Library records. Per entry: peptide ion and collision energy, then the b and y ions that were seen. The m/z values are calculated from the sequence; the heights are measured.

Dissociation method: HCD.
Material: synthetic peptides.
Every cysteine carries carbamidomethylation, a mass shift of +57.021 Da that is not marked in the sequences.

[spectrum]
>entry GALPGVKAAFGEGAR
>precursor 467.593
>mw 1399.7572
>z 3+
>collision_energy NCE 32
mz	RA	label
129.066	4	b2
175.119	6	y1
242.150	8	b3
245.124	1	y5^2+
246.156	1	y2
303.178	18	y3
318.659	3	y6^2+
396.224	1	b5
432.220	6	y4
453.743	16	y9^2+
489.242	36	y5
503.277	5	y10^2+
531.788	19	y11^2+
580.315	100	y12^2+
636.310	22	y6
636.857	3	y13^2+
672.375	2	y14^2+
707.347	29	y7
765.462	1	b9
778.384	55	y8
906.479	19	y9
1005.548	2	y10
1062.569	4	y11

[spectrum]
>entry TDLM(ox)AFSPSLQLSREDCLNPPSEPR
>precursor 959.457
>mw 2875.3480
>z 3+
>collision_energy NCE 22
mz	RA	label
217.082	5	b2
272.172	9	y2
330.166	14	b3
341.680	8	y6^2+
398.701	2	y7^2+
477.201	33	b4
548.238	31	b5
585.299	2	y5
682.352	26	y6
695.307	26	b6
735.344	3	y12^2+
778.860	5	y13^2+
782.339	18	b7
796.395	6	y7
835.402	5	y14^2+
899.431	7	y15^2+
909.479	3	y8
955.973	2	y16^2+
999.489	2	y17^2+
1040.988	4	b18^2+
1048.016	88	y18^2+
1069.510	2	y9
1091.531	100	y19^2+
1098.009	11	b19^2+
1165.066	68	y20^2+
1200.584	60	y21^2+
1274.102	24	y22^2+
1303.099	2	b23^2+
1330.644	2	y23^2+

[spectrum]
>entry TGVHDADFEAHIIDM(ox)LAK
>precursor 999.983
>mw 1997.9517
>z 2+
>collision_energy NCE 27
mz	RA	label
147.113	19	y1
395.204	45	b4
478.269	37	y4
510.231	42	b5
581.268	28	b6
593.296	17	y5
696.295	39	b7
761.352	18	b14^2+
819.464	17	y7
871.414	100	y15^2+
891.412	35	b16^2+
926.930	29	b17^2+
1027.560	28	y9
1043.443	28	b10
1303.672	25	y11
1489.736	20	y13
1521.697	31	b14
1604.762	22	y14

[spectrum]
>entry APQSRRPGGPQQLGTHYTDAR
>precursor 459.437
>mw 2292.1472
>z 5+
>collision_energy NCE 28
mz	RA	label
169.097	2	b2
175.119	3	y1
246.156	74	y2
303.167	2	b9^3+
307.479	1	y8^3+
313.151	1	y5^2+
335.518	1	b10^3+
361.183	4	y3
378.204	18	b11^3+
381.680	26	y6^2+
420.890	5	b12^3+
425.736	1	b8^2+
432.204	7	y7^2+
454.246	81	b9^2+
460.715	75	y8^2+
462.231	17	y4
502.773	8	b10^2+
517.257	53	y9^2+
566.802	100	b11^2+
581.286	12	y10^2+
625.294	30	y5
630.831	46	b12^2+
762.353	7	y6
863.401	1	y7
920.422	4	y8